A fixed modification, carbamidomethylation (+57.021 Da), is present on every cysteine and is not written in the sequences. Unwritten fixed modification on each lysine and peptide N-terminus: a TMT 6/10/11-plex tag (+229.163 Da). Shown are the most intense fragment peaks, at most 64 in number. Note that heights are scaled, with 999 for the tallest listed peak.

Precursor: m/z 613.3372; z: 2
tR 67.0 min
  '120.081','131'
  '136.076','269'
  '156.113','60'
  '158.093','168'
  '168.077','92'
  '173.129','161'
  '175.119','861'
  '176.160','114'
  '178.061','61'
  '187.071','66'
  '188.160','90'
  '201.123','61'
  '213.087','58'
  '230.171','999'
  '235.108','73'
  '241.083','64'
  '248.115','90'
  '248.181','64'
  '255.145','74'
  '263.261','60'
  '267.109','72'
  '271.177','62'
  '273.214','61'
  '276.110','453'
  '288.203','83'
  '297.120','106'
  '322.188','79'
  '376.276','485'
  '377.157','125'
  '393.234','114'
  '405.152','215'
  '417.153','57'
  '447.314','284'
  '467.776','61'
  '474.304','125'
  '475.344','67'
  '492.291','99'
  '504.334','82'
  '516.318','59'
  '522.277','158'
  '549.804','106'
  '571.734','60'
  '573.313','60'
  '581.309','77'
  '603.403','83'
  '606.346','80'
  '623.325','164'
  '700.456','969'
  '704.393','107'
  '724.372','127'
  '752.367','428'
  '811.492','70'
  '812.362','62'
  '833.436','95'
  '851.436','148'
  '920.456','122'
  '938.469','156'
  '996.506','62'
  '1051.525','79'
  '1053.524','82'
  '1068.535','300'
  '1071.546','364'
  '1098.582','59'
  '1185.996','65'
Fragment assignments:
  175.119 y1 +R
  288.203 y2 +L
  474.304 y4 +VS
  704.393 y6 +TE
  833.436 y7 +E
  393.234 b1 +Y
  522.277 b2 +E
  623.325 b3 +T
  752.367 b4 +E
  851.436 b5 +V
  938.469 b6 +S
  158.093 y1-NH3
  271.177 y2-NH3
  920.456 b6-H2O
  724.372 a4
  136.076 immonium Y
  230.171 cleaved tag
Proposed sequence: YETEVSLR (99%)
Chemical formula: C51[13C]4H89N12[15N]O18 | Monoisotopic mass: 1224.6553 Da | Precursor error: +3.7 ppm | Share of listed intensity explained: 40% | Cleavages seen: 7 of 7 | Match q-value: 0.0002 | Protein's organism: Mus musculus

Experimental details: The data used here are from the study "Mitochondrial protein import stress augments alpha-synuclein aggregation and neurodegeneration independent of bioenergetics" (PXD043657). Source organism: Mus musculus. Mouse model of Parkinson disease expressing A53T alpha-synuclein was compared with the same model carrying a mild mitochondrial protein import clogger (Ant1 mutant). Detergent-insoluble fractions of spinal cord were analysed by TMT proteomics to find co-aggregating mitochondrial proteins. Conditions of this sample: material: spinal cord, Triton X-100 insoluble fraction; extract: 0.5% Triton X-100 insoluble fraction. The peptides come from proteins digested with trypsin. Spectra from Orbitrap Fusion Lumos.